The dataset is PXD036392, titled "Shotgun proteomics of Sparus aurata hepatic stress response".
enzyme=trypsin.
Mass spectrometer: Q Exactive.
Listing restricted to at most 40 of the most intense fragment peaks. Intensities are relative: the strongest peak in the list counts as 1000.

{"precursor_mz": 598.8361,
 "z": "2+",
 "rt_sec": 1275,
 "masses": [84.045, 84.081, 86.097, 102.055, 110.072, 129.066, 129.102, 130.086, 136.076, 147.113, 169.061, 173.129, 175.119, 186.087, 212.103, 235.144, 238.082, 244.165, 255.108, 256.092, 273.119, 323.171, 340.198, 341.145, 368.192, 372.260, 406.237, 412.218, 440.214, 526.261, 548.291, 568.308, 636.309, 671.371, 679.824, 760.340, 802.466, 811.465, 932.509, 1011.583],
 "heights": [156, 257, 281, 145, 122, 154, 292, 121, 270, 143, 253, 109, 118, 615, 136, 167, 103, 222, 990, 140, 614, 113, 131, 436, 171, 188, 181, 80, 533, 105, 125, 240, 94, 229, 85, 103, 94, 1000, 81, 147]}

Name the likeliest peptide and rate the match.
#1 GQSIPNEVKPK | 99%

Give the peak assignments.
84.05 (Imm-E-H2O); 84.08 (Imm-K-NH3); 86.10 (Imm-L/I); 102.06 (Imm-E); 129.10 (y1-H2O+); 130.09 (y1-NH3+); 147.11 (y1+); 169.06 (b2-NH3+); 186.09 (b2+); 212.10 (int. PN); 244.17 (y2+); 255.11 (b3-H2O+); 256.09 (b3-NH3+); 273.12 (b3+); 341.15 (int. PNE); 368.19 (b4-H2O+); 372.26 (y3+); 406.24 (y7++); 412.22 (int. SIPN); 440.21 (int. PNEV); 568.31 (int. PNEVK); 811.47 (y7+); 1011.58 (y9+)

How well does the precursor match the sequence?
With a calculated m/z of 598.8353, the error comes to +1.3 ppm.

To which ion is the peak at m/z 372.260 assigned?
The m/z 372.260 peak is y3+, meaning the last 3 residues (KPK), charge 1+.

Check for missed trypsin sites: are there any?
There are none.

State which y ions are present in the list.
y1, y2, y3, y7 and y9.